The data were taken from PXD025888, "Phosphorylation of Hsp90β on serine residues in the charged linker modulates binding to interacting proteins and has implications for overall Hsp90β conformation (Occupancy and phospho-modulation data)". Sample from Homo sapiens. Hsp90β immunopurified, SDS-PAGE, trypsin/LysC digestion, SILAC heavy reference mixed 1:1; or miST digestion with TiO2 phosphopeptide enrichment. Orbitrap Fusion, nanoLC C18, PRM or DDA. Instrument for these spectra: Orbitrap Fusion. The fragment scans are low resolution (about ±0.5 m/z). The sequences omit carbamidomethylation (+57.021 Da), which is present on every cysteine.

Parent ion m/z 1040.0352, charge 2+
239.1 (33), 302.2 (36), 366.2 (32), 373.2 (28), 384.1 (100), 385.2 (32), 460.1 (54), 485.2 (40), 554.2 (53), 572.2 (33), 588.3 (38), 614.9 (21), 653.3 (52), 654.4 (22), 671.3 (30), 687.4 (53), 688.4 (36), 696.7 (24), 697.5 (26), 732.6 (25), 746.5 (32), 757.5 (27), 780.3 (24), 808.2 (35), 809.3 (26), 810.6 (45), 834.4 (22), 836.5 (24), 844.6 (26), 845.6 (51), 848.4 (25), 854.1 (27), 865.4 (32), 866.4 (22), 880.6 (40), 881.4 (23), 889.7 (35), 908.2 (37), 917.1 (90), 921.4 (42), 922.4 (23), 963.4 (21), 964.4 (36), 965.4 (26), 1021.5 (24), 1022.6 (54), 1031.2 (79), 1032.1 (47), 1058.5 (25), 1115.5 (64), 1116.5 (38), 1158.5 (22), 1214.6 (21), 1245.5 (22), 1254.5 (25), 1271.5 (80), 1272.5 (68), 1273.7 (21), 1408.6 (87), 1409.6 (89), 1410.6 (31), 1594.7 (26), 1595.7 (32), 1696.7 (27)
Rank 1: FVHTSVHGVGHSFVQSAFK(+8.01) (confidence 0.99)
Chemical formula: C90[13C]6H139N25[15N]2O25; Explained intensity: 70%; Bonds covered: 16 of 18; From protein: Phosphopentomutase (PGM2, Q96G03); Taxon: Homo sapiens; Precursor neutral mass: 2078.056 Da
Fragment annotation:
- 302.2: y2
- 373.2: y3
- 460.1: y4
- 588.3: y5
- 687.4: y6
- 834.4: y7
- 921.4: y8
- 1058.5: y9
- 1115.5: y10
- 1214.6: y11
- 1271.5: y12
- 1408.6: y13
- 1594.7: y15
- 848.4: y16(2+)
- 917.1: y17(2+)
- 384.1: b3
- 485.2: b4
- 572.2: b5
- 671.3: b6
- 808.2: b7
- 865.4: b8
- 964.4: b9
- 1021.5: b10
- 1158.5: b11
- 1245.5: b12
- 746.5: b14(2+)
- 854.1: b16(2+)
- 1254.5: y12-17
- 366.2: b3-18
- 554.2: b5-18
- 653.3: b6-18
- 780.3: a7
- 1031.2: parent-18(2+)
- 385.2: b3 M+1
- 654.4: b6-18 M+1
- 866.4: b8 M+1
- 922.4: y8 M+1
- 965.4: b9 M+1
- 1116.5: y10 M+1
- 1272.5: y12 M+1
- 1409.6: y13 M+1